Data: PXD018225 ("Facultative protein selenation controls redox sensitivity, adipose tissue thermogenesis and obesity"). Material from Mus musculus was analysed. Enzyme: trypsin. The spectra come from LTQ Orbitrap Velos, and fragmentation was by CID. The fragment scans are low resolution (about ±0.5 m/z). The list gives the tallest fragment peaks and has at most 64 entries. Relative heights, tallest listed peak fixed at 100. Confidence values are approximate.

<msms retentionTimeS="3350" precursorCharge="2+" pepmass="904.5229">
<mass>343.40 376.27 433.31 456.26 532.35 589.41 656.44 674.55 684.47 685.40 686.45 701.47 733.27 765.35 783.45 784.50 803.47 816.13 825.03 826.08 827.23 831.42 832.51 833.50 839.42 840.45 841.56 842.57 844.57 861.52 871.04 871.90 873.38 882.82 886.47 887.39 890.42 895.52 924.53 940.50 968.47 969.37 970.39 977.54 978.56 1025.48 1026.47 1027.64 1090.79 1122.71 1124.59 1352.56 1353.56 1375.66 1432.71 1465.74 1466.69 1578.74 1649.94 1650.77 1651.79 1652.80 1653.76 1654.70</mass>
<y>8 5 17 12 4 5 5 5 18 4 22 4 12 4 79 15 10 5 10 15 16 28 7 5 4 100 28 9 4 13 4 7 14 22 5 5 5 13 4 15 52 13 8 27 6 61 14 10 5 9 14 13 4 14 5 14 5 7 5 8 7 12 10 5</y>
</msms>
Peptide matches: {"(tmt)-ILC(nem)FHGPPGVGK(tmt)": "99%"}
PTMs: a TMT 6/10/11-plex tag on the N-terminus, N-ethylmaleimide on C3 and a TMT 6/10/11-plex tag on K12
Molecular formula: C79[13C]8H136N18[15N]2O19S
Calculated mass: 1807.0220 Da
Mass error: +5.1 ppm
Intensity explained: 73%
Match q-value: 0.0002
Observed mass: 1807.031 Da
Residues whose order the peaks leave open: none
What each peak is:
343.40	b1
376.27	y1
433.31	y2
456.26	b2
532.35	y3
589.41	y4
656.44	a3
684.47	b3
685.40	b3 isotope
686.45	y5
733.27	y11 2+
765.35	y6-H2O
783.45	y6
784.50	y6 isotope
803.47	a4
831.42	b4
832.51	b4 isotope
840.45	y7
841.56	y7 isotope
895.52	p-H2O 2+
940.50	a5
968.47	b5
969.37	b5 isotope
977.54	y8
978.56	y8 isotope
1025.48	b6
1026.47	b6 isotope
1124.59	y9
1352.56	y10
1353.56	y10 isotope
1375.66	b10
1432.71	b11
1465.74	y11
1466.69	y11 isotope